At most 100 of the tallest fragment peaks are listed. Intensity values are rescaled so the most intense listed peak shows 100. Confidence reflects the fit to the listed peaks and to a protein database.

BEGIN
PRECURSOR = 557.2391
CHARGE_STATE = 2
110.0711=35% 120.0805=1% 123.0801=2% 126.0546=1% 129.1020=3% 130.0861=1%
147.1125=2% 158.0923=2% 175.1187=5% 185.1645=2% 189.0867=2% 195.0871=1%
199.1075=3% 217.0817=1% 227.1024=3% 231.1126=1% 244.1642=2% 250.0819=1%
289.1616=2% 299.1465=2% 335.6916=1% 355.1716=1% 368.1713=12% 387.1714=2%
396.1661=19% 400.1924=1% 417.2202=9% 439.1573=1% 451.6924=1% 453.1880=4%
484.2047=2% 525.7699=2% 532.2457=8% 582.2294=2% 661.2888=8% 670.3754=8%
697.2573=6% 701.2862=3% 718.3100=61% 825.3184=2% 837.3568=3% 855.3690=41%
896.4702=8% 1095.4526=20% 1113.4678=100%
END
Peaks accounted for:
  175.1187 y1 +R
  289.1616 y2 +N
  417.2202 y3 +Q
  532.2457 y4 +D
  661.2888 y5 +E
  718.3100 y6 +G
  855.3690 y7 +H
  396.1661 b3 +(-17.03)-QFH
  453.1880 b4 +G
  582.2294 b5 +E
  697.2573 b6 +D
  825.3184 b7 +Q
  158.0923 y1-NH3
  400.1924 y3-NH3
  701.2862 y6-NH3
  837.3568 y7-H2O
  231.1126 a2
  368.1713 a3
  1113.4678 p
  195.0871 internal HG
  439.1573 internal HGED
  110.0711 H immonium
  120.0805 F immonium
Match: (-17.03)-QFHGEDQNR
Estimated confidence: high
Formula: C46H64N16O17; Theoretical neutral mass: 1112.4635 Da; Mass error: +0.1 ppm; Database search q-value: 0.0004

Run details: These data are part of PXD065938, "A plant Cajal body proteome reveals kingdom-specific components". The sample was sourced from Nicotiana benthamiana. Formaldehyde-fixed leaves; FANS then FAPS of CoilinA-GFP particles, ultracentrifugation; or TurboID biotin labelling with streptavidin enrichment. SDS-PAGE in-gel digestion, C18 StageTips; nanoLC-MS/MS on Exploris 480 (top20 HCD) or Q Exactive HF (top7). Conditions of this sample: material: leaf nuclear fractions and isolated Cajal bodies; extract: fluorescence-activated sorted nuclei and particles, crosslink reversed; method: label-free, Orbitrap Exploris 480, top20 HCD; pooled peak list. The sample was digested using trypsin. Where isotope peaks gave a fragment's charge, it was converted to its singly charged m/z.